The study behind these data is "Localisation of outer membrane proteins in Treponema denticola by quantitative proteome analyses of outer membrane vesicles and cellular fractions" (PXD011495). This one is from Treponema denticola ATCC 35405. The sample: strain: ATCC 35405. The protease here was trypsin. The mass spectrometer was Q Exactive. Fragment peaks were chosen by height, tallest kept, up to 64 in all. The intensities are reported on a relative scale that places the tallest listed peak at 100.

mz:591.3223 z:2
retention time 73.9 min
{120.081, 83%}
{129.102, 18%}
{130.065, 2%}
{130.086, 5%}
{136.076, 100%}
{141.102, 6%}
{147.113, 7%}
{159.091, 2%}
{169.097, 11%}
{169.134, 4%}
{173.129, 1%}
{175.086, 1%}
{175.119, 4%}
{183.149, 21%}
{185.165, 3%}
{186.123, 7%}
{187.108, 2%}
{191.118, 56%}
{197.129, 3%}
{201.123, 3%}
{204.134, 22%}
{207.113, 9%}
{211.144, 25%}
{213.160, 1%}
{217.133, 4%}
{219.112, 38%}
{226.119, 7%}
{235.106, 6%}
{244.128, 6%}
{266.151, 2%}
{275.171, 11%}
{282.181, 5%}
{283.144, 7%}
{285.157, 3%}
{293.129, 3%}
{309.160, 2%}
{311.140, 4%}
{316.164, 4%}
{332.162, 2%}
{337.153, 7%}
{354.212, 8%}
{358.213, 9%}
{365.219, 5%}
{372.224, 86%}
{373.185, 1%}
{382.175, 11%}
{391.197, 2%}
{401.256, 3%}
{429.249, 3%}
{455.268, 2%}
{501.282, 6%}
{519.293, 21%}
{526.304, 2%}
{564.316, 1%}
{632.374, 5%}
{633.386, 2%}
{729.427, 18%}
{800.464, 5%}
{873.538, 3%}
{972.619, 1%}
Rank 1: AFYAPLFPAGK
Reliability: 99%
Alternatives: none close
Theoretical neutral mass: 1180.6281 Da; Matched intensity: 90%; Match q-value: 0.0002; Species: Treponema denticola
Fragment assignments:
mz,ion
136.076,imm. Y
372.224,y4
120.081,imm. F
191.118,a2
219.112,b2
211.144,internal PL
204.134,y2
519.293,y5
183.149,internal PL-CO
129.102,y1-H2O
729.427,y7
382.175,b3
275.171,y3
169.097,internal AP
207.113,internal YA-CO
358.213,internal PLF
354.212,y4-H2O
186.123,y2-H2O
226.119,internal PAG
147.113,y1
283.144,internal FY-CO
141.102,internal AP-CO
235.106,internal YA
130.086,y1-NH3
632.374,y6
365.219,y7^2
800.464,y8
282.181,internal APL
316.164,internal FPA
311.140,internal FY
429.249,internal APLF
332.162,internal YAP
526.304,internal PLFPA
187.108,y2-NH3
455.268,internal PLFP
373.185,internal FPAG